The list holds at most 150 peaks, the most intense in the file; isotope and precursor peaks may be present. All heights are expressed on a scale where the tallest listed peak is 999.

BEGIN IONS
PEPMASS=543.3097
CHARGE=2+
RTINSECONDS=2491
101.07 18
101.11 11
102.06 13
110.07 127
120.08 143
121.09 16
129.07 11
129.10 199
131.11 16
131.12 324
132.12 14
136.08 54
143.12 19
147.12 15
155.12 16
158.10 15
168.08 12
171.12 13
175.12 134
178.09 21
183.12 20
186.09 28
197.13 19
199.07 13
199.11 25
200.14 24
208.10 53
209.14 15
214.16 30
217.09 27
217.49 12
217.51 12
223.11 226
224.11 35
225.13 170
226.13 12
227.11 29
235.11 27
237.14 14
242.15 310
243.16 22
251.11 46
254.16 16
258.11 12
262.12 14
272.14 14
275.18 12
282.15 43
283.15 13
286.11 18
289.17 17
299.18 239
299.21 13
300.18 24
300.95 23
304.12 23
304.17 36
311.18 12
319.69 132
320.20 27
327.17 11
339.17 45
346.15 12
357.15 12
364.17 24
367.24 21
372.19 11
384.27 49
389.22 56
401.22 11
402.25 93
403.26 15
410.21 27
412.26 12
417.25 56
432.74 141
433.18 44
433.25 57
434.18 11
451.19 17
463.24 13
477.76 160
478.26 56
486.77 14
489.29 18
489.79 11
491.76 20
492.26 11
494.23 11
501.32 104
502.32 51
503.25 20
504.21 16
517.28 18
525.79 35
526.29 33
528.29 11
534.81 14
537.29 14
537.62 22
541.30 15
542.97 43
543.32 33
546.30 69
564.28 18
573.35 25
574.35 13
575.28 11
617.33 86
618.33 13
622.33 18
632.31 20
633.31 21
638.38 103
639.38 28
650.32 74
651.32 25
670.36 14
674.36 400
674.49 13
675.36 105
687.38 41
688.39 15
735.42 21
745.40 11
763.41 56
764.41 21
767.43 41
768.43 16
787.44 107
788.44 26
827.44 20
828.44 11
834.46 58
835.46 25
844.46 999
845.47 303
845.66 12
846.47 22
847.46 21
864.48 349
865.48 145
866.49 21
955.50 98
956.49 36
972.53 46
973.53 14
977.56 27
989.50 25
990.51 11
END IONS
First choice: LQGLGAEIER [99%]
Modifications: none
Chemical formula: C46H80N14O16
Calculated mass: 1084.5877 Da
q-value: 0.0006
Protein match: UDP-N-acetylglucosamine 1-carboxyvinyltransferase (murAB, A0A1D2LBL5)
Species: Brochothrix thermosphacta
Observed mass: 1084.605 Da
Stretches of unproven order: none
Peak assignments: 101.07 is immonium Q, 102.06 is immonium E, 129.07 is int GA, 143.12 is int GL-CO, 158.10 is y1-NH3, 171.12 is int GL, 175.12 is y1, 186.09 is int QG, 214.16 is a2, 225.13 is b2-NH3, 226.13 is b2-NH3 isotope, 242.15 is b2, 243.16 is b2 isotope, 258.11 is int GAE, 282.15 is b3-NH3, 299.18 is b3, 300.18 is b3 isotope, 304.17 is y2, 384.27 is a4, 412.26 is b4, 417.25 is y3, 477.76 is y9-H2O++, 478.26 is y9-H2O++ isotope, 486.77 is y9++, 528.29 is y4-H2O, 546.30 is y4, 617.33 is y5, 618.33 is y5 isotope, 674.36 is y6, 675.36 is y6 isotope, 787.44 is y7, 788.44 is y7 isotope, 827.44 is y8-NH3, 828.44 is y8-NH3 isotope, 844.46 is y8, 845.47 is y8 isotope, 846.47 is y8 2nd isotope, 955.50 is y9-NH3, 972.53 is y9, 973.53 is y9 isotope
Likely also present: KASESFIPEHVLNR (3+, m/z 542.97): 200.14 is b2, 289.17 is y2, 402.25 is y3, 501.32 is y4, 503.25 is b5, 638.38 is y5, 650.32 is b6, 763.41 is b7, 767.43 is y6, 864.48 is y7, 977.56 is y8, 989.50 is b9

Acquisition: The sample: material: bacterial cells; medium: meat simulation medium; time: exponential growth phase. Digestion: trypsin. The instrument in this experiment was Q Exactive HF-X; ions were fragmented by HCD.